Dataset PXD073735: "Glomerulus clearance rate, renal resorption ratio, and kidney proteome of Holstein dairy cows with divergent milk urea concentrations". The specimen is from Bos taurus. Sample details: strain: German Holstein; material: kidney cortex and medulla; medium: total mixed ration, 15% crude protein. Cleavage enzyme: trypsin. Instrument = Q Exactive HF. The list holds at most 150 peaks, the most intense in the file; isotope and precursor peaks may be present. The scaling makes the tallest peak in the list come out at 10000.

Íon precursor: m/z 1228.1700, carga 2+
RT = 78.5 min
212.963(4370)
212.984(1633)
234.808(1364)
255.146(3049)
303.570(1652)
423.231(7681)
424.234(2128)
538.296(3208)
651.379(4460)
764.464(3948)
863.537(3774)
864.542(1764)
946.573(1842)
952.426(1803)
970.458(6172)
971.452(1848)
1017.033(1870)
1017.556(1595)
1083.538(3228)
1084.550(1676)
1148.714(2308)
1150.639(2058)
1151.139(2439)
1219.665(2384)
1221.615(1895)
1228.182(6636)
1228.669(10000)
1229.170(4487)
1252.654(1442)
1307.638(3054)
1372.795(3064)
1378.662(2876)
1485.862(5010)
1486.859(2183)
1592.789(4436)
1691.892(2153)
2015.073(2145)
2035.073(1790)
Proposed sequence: LLSHSLLVTLASHLPSDFTPAVH, probability 99%
Modified residues: none | Elemental formula: C113H179N29O32 | Error: -0.7 ppm | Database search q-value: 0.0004 | Observed mass: 2454.325 Da | Order taken from the database: L1-S5, T9-L10, S12-H13, P15-T19, P20-A21
Fragment matches:
y2: 255.146
y4: 423.231
y9: 970.458
y10: 1083.538
y12: 1307.638
y13: 1378.662
y15: 1592.789
y16: 1691.892
b5: 538.296
b6: 651.379
b7: 764.464
b8: 863.537
b11: 1148.714
b13: 1372.795
b14: 1485.862
b19++: 1017.033
b22++: 1150.639
b9-H2O: 946.573
b19-H2O: 2015.073
precursor-NH3++: 1219.665
y4 iso1: 424.234
b8 iso1: 864.542
y10 iso1: 1084.550
b22++ iso1: 1151.139
b14 iso1: 1486.859